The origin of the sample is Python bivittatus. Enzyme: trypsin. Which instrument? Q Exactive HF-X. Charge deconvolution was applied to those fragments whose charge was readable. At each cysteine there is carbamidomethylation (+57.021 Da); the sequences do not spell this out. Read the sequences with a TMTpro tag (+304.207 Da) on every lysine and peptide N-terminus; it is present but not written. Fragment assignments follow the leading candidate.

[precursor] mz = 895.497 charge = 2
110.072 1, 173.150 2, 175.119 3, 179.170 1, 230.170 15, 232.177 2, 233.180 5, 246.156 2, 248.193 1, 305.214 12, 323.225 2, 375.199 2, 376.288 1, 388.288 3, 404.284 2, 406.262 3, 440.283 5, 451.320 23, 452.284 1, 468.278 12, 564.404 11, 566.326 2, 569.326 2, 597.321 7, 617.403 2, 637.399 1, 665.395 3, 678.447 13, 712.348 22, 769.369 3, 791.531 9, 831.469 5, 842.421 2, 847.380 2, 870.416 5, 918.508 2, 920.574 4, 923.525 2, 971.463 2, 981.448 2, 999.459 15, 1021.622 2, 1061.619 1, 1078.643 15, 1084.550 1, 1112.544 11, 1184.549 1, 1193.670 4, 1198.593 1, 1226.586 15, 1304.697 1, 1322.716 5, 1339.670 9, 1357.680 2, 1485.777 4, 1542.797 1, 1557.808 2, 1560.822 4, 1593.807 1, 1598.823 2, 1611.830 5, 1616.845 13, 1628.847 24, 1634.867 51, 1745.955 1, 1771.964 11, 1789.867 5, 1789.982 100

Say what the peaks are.
305.214 intact tag
440.283 a1
451.320 y1
468.278 b1
564.404 y2
569.326 a2
597.321 b2
678.447 y3
712.348 b3
769.369 b4
791.531 y4
842.421 a5
870.416 b5
920.574 y5
971.463 a6
981.448 b6-H2O
999.459 b6
1021.622 y6
1061.619 y7-NH3
1078.643 y7
1084.550 a7
1112.544 b7
1193.670 y8
1198.593 a8
1226.586 b8
1304.697 y9-H2O
1322.716 y9
1339.670 b9
1789.982 parent

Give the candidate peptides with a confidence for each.
YEDGTELNLK
Probability correct: 99%

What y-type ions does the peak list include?
y1, y2, y3, y4, y5, y6, y7, y8 and y9.

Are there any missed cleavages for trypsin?
No, none.

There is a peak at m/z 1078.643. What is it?
m/z 1078.643 corresponds to y7, i.e. the last 7 residues (GTELNLK), charge 1+.

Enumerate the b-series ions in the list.
b1, b2, b3, b4, b5, b6, b7, b8 and b9.